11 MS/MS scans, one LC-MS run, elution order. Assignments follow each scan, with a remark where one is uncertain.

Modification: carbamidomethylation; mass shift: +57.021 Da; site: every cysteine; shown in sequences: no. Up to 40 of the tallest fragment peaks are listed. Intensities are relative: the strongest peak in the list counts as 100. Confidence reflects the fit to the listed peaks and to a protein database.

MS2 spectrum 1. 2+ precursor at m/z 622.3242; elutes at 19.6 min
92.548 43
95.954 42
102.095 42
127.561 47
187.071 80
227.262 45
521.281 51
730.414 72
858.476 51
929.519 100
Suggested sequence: DAQAQAEQVKR
Conf.: 90%
Competing matches: none in contention
Modifications: none; Theoretical neutral mass: 1242.6317 Da; Source protein: YtxH domain-containing protein (BATR1942_12695, A0ABM5M045)
What each peak is:
929.519	y8
187.071	b2
730.414	y6
858.476	y7

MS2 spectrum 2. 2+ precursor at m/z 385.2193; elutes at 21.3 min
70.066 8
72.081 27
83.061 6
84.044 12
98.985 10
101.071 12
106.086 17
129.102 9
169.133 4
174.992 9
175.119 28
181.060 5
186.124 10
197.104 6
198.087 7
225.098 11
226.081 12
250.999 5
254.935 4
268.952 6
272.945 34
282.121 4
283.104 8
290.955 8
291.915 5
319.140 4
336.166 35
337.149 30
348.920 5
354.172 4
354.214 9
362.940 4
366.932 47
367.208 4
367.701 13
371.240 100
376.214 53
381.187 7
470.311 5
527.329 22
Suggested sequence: QNGVPVR
Conf.: 99%
Competing matches: none in contention
Modifications: none; Theoretical neutral mass: 768.4242 Da; Source protein: Purine nucleoside phosphorylase DeoD-type (deoD, A0ABM5LY25)
What each peak is:
371.240	y3
376.214	p-H2O^2
175.119	y1
72.081	imm V
527.329	y5
84.044	imm Q-NH3
101.071	a1
226.081	b2-NH3
225.098	b2-H2O
354.214	y3-NH3
70.066	imm P
283.104	b3-NH3
381.187	b4-H2O
470.311	y4
282.121	b3-H2O

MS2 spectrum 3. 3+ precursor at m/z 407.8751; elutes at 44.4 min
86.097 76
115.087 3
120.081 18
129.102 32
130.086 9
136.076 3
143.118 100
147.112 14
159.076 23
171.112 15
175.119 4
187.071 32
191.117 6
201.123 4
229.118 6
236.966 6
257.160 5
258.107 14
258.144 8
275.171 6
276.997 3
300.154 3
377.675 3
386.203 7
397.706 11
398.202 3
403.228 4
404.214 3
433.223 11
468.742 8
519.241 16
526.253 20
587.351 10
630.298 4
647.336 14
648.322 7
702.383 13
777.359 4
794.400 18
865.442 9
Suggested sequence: GLDAAFKDEQK
Conf.: 99%
Competing matches: none in contention
Modifications: none; Theoretical neutral mass: 1220.6037 Da; Source protein: Electron carrier protein (BATR1942_02915, A0ABN3Z7X8)
What each peak is:
143.118	a2
86.097	imm L/I
129.102	y1-H2O
187.071	internal-DA
159.076	internal-DA-CO
526.253	y9^2
120.081	imm F
794.400	y6
519.241	y4
171.112	b2
647.336	y5
258.107	internal-EQ
147.112	y1
397.706	y6^2
433.223	y7^2
865.442	y7
130.086	y1-NH3
468.742	y8^2
258.144	a3
386.203	y3-H2O
275.171	y2
229.118	internal-LD
257.160	y2-H2O
201.123	internal-LD-CO
404.214	y3
300.154	internal-LDA

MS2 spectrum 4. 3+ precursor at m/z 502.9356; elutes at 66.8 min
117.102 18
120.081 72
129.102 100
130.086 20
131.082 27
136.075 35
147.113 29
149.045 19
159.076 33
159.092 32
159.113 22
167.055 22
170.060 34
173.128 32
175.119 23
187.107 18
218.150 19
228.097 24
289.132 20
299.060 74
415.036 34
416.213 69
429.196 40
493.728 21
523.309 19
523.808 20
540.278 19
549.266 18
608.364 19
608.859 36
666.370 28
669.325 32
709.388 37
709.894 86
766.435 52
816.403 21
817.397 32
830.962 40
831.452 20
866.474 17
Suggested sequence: VQSLNGEIHIPGDK
Conf.: 90%
Competing matches: none in contention
Modifications: none; Theoretical neutral mass: 1505.7838 Da; Source protein: 3-phosphoshikimate 1-carboxyvinyltransferase (aroA, A0ABM5LY41)
What each peak is:
129.102	y1-H2O
416.213	y4
147.113	y1
666.370	y6
130.086	y1-NH3
540.278	y10^2

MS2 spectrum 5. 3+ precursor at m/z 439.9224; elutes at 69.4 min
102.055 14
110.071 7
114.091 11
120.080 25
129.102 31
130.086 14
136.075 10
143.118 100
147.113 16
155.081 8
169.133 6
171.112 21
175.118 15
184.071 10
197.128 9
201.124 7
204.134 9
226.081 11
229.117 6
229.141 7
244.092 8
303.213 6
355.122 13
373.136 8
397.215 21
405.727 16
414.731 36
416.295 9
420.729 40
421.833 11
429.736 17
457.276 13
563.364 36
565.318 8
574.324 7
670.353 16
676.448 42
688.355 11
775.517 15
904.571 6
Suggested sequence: AVENEVIFLKR
Conf.: 99%
Competing matches: none in contention
Modifications: none; Theoretical neutral mass: 1316.7452 Da; Source protein: Pseudouridine synthase (BATR1942_12810, A0ABM5M0C6)
What each peak is:
143.118	a2
676.448	y5
563.364	y4
120.080	imm F
171.112	b2
775.517	y6
175.118	y1
102.055	imm E
355.122	internal-ENE-H2O
226.081	internal-EN-H2O
416.295	y3
565.318	y9-H2O^2
373.136	internal-ENE
244.092	internal-EN
201.124	internal-VE-CO
574.324	y9^2
229.117	internal-VE
303.213	y2

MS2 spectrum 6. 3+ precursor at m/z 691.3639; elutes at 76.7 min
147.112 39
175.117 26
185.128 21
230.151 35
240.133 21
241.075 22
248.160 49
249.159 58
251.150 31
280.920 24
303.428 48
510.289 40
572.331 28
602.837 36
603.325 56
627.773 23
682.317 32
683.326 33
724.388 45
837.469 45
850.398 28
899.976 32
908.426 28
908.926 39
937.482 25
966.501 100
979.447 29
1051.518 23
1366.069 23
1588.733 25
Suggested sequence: KAFAM(ox)AVDQKEIVDYVTK
Conf.: 90%
Competing matches: none in contention
Modifications: oxidation on M5; Theoretical neutral mass: 2071.0660 Da; Source protein: Dipeptide ABC transporter (Dipeptide-binding lipoprotein) (BATR1942_04165, A0ABM5LVM4)
What each peak is:
966.501	y8
603.325	y10-NH3^2
248.160	y2
837.469	y7
724.388	y6
510.289	y4
147.112	y1
602.837	y10-H2O^2
230.151	y2-H2O
850.398	b8

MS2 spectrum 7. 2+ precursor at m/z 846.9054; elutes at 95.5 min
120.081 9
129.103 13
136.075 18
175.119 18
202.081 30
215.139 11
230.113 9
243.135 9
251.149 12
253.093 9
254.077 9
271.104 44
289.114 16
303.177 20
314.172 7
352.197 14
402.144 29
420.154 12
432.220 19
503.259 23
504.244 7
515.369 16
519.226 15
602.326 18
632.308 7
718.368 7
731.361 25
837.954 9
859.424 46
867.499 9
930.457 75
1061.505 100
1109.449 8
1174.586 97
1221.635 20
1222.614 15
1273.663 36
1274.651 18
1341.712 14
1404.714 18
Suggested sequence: NSSMVLMAQEVAEQR
Conf.: 99%
Competing matches: none in contention
Modifications: none; Theoretical neutral mass: 1691.7971 Da; Source protein: Phosphate acyltransferase (plsX, A0ABM5LW59)
What each peak is:
1061.505	y9
1174.586	y10
930.457	y8
859.424	y7
271.104	b3-H2O
1273.663	y11
202.081	b2
402.144	b4-H2O
731.361	y6
503.259	y4
303.177	y2
432.220	y3
1404.714	y12
175.119	y1
602.326	y5
289.114	b3
519.226	b5
420.154	b4
632.308	b6

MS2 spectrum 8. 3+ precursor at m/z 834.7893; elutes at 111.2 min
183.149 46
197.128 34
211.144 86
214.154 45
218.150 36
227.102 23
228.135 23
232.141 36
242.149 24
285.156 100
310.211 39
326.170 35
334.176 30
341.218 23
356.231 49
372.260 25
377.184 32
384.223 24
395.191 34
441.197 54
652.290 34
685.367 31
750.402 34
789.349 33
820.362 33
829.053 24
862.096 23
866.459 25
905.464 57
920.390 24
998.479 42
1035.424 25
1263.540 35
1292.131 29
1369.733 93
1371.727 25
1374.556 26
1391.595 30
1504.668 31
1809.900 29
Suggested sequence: VANVPIVPEVDPPEELFAVDPKK
Conf.: 60%
Competing matches: none in contention
What each peak is:
285.156	b3
1369.733	y12
905.464	y16^2
441.197	internal-PEVD
356.231	a4
310.211	internal-VPI
326.170	internal-VPE
685.367	y12^2
372.260	y3
384.223	b4
Probable second peptide in the scan: QLTSVQGGLLIQDLDMHGFDDAK, 3+, precursor 834.42. Ions: y2 218.150, b2 242.149, y6 652.290, y7 789.349, y8 920.390, y9 1035.424, y12 1391.595, y13 1504.668

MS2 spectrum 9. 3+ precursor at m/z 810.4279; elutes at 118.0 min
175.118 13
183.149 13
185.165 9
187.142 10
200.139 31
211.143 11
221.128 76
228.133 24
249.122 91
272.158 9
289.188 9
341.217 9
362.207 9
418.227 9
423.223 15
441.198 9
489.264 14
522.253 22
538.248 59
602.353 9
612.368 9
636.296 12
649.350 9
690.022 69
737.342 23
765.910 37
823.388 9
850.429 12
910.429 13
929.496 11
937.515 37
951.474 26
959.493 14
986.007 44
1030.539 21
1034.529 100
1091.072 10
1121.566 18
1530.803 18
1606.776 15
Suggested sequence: TFLPPLDDPFQKADELIAEAAK
Conf.: 90%
Competing matches: none in contention
Modifications: none; Theoretical neutral mass: 2428.2526 Da; Source protein: YmdB (BATR1942_06285, A0ABM5LWH5)
What each peak is:
1034.529	y19^2
249.122	b2
221.128	a2
690.022	y19^3
538.248	internal-PPLDD
986.007	y18^2
765.910	y14^2
200.139	y2-H2O
1030.539	y10
1530.803	y14
423.223	internal-PPLD
959.493	y9
489.264	y5
183.149	internal-LP-CO
211.143	internal-LP
1091.072	y20^2
441.198	internal-PLDD
272.158	y3-NH3
418.227	y4
602.353	y6
289.188	y3
362.207	b3

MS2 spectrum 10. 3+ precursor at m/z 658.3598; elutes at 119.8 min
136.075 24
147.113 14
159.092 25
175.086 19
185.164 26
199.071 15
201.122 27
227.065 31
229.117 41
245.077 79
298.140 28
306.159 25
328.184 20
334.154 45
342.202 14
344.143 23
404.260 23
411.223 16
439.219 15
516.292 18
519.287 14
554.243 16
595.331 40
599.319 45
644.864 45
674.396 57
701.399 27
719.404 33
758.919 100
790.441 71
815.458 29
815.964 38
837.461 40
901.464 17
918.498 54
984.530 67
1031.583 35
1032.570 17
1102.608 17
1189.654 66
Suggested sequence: EDVIDLVSALQASIDRTK
Conf.: 99%
Competing matches: none in contention
Modifications: none; Theoretical neutral mass: 1972.0477 Da; Source protein: Non-homologous end joining protein Ku (ku, A0ABN3Z7J4)
What each peak is:
758.919	y14^2
245.077	b2
790.441	y7
1189.654	y11
918.498	y8
644.864	y12^2
229.117	internal-ID
595.331	y11^2
815.964	y15^2 iso1
1031.583	y9
719.404	y6
227.065	b2-H2O
815.458	y15^2
701.399	y13^2
201.122	internal-SI
404.260	y3
344.143	b3
328.184	internal-DVI
516.292	y9^2
554.243	b5-H2O
439.219	b4-H2O
519.287	y4
342.202	internal-IDL
147.113	y1

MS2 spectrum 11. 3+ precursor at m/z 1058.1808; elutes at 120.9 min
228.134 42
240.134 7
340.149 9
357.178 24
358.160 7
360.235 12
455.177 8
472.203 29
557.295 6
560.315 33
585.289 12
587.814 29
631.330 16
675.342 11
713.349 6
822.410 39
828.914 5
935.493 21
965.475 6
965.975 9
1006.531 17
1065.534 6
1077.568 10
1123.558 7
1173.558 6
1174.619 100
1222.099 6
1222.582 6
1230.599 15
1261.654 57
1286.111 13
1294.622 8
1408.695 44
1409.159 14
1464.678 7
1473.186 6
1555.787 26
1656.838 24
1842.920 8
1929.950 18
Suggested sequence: NLEDLQNTDSISWTFFSPAAIFDAEGKR
Conf.: 99%
Competing matches: none in contention
Modifications: none; Theoretical neutral mass: 3171.5149 Da; Source protein: Oxidoreductase (BATR1942_16265, A0ABM5M227)
What each peak is:
1174.619	y11
1261.654	y12
228.134	b2
822.410	y7
560.315	y5
472.203	b4
587.814	y11^2
1555.787	y14
1656.838	y15
357.178	b3
935.493	y8
1929.950	y17
1006.531	y9
631.330	y12^2
1230.599	y22^2
1286.111	y23-NH3^2
360.235	y3
585.289	b5
675.342	y6
1077.568	y10
965.975	y17^2 iso1
340.149	b3-NH3
455.177	b4-NH3
1842.920	y16
1294.622	y23^2
358.160	internal-LED
1464.678	y26-NH3^2
240.134	internal-PAA
965.475	y17^2
713.349	b6
1065.534	y19^2
557.295	a5

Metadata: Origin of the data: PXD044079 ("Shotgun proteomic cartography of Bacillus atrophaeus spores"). Sample source (organism): Bacillus atrophaeus ATCC 9372. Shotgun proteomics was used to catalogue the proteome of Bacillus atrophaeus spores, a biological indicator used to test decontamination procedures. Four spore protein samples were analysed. Sample conditions: strain: ATCC 9372; material: spores; extract: SDS-PAGE single band, trypsin digest. The peptides come from proteins digested with trypsin. Acquired on Q Exactive HF.